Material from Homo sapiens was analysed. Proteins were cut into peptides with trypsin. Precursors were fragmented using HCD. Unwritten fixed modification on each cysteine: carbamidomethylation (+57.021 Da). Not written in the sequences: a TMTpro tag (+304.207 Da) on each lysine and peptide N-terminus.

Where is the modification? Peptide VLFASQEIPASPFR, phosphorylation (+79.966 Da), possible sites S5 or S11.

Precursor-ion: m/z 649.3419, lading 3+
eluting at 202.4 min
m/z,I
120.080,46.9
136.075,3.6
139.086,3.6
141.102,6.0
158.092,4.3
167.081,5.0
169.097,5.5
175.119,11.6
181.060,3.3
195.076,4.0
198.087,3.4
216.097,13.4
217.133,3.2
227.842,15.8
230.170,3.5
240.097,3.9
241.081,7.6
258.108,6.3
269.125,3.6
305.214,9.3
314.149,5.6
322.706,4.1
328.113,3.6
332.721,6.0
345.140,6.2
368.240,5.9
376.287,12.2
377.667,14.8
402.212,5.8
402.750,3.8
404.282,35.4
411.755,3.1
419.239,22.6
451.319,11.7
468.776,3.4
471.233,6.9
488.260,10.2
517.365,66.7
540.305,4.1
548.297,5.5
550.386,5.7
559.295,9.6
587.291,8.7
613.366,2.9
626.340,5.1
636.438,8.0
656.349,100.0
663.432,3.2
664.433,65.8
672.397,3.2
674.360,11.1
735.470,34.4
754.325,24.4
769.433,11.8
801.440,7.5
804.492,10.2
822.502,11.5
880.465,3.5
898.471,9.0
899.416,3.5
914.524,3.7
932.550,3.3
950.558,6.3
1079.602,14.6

The modified site is S11, giving VLFASQEIPAS[Phospho]PFR. It is S11, and not S5, that fits y6^2 at 377.667, y6 at 754.325 and b7 at 1079.602.

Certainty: 0.99
Peaks accounted for:
120.080 imm(F)
141.102 PA-28 internal
158.092 y1-17
169.097 PA internal
175.119 y1
198.087 SQ-18 internal
216.097 SQ internal
240.097 QE-18 internal
258.108 QE internal
305.214 intact tag
345.140 SQE internal
376.287 a1
377.667 y6^2
402.212 y3-17
404.282 b1
419.239 y3
488.260 y4-98
517.365 b2
559.295 y5-98
636.438 a3
656.349 y6-98
664.433 b3
735.470 b4
754.325 y6
769.433 y7-98
804.492 b5-18
822.502 b5
898.471 y8-98
932.550 b6-18
950.558 b6
1079.602 b7